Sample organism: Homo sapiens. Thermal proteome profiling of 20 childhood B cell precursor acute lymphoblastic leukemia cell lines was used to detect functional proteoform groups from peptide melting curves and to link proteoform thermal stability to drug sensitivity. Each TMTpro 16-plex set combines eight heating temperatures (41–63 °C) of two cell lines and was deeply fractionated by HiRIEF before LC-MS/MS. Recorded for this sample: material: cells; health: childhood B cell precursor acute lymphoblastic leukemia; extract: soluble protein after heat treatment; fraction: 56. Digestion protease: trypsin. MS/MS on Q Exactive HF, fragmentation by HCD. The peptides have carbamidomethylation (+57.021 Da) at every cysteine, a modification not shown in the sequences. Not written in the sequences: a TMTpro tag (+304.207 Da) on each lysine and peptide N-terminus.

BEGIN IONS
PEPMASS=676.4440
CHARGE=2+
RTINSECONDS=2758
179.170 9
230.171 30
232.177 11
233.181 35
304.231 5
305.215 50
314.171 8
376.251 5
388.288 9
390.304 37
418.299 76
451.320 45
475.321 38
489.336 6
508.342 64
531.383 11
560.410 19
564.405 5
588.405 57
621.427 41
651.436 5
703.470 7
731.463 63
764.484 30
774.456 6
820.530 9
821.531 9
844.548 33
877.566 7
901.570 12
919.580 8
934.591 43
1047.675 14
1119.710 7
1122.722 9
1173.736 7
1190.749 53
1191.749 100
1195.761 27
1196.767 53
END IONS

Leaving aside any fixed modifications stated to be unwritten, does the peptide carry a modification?
Yes. Modification(s): methylation on E4.

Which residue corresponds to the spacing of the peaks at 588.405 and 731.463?
That is a gap of 143.058, so it matches glutamate (E) with methylation (residue mass 143.058).

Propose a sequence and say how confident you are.
LGLE(+14.02)LGK
Conf.: 90%

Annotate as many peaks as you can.
305.215  tag ion
314.171  int. GLE(+14.02)
390.304  a1
418.299  b1
451.320  y1
475.321  b2
508.342  y2
560.410  a3
588.405  b3
621.427  y3
703.470  a4
731.463  b4
764.484  y4
844.548  b5
877.566  y5
901.570  b6
934.591  y6

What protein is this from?
Ribose-phosphate pyrophosphokinase 1 (PRPS1, P60891), residues 23 to 29; it is shared, with other genes numbering 2.

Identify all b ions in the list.
b1, b2, b3, b4, b5 and b6.

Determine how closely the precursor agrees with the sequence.
The mass error is +0.2 ppm, as the calculated m/z is 676.4439.

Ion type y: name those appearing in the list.
y1, y2, y3, y4, y5 and y6.